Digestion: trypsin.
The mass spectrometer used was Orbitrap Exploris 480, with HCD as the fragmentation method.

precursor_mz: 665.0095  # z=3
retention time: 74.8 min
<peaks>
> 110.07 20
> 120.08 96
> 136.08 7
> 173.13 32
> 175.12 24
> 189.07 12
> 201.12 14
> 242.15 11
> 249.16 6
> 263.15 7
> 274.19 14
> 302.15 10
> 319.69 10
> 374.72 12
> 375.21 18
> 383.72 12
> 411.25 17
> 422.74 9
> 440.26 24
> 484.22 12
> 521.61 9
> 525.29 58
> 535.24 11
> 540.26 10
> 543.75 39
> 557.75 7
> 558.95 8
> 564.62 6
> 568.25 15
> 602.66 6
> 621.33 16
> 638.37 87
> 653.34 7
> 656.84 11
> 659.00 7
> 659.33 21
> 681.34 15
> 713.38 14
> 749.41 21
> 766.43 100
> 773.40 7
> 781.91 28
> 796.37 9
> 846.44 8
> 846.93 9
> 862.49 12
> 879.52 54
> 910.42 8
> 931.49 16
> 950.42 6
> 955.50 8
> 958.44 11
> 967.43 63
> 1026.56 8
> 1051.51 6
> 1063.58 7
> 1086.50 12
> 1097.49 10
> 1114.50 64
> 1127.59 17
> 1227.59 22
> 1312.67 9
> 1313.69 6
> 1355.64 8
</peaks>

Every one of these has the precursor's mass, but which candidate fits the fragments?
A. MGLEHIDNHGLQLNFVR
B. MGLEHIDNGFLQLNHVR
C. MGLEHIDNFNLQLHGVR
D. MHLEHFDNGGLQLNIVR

B; MGLEHIDNGFLQLNHVR. Matches among the b and y ions: 14 for A, 29 for B, 14 for C and 3 for D.

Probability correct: 99%
Peak annotations: 110.07 is Imm-H, 120.08 is Imm-F, 175.12 is y1, 189.07 is b2, 242.15 is internal LQ, 263.15 is y4^2+, 274.19 is y2, 302.15 is b3, 319.69 is y5^2+, 375.21 is y6-NH3^2+, 383.72 is y6^2+, 411.25 is y3, 440.26 is y7^2+, 484.22 is b9^2+, 525.29 is y4, 540.26 is a5, 557.75 is b10^2+, 564.62 is y14^3+, 568.25 is b5, 621.33 is y16^3+, 638.37 is y5, 656.84 is y11^2+, 659.00 is precursor-H2O^3+, 659.33 is precursor-NH3^3+, 681.34 is b6, 713.38 is y12^2+, 749.41 is y6-NH3, 766.43 is y6, 773.40 is y13-NH3^2+, 781.91 is y13^2+, 796.37 is b7, 846.44 is y14^2+, 862.49 is y7-NH3, 879.52 is y7, 910.42 is b8, 931.49 is y16^2+, 950.42 is b9-NH3, 967.43 is b9, 1086.50 is a10, 1114.50 is b10, 1227.59 is b11, 1312.67 is y11, 1355.64 is b12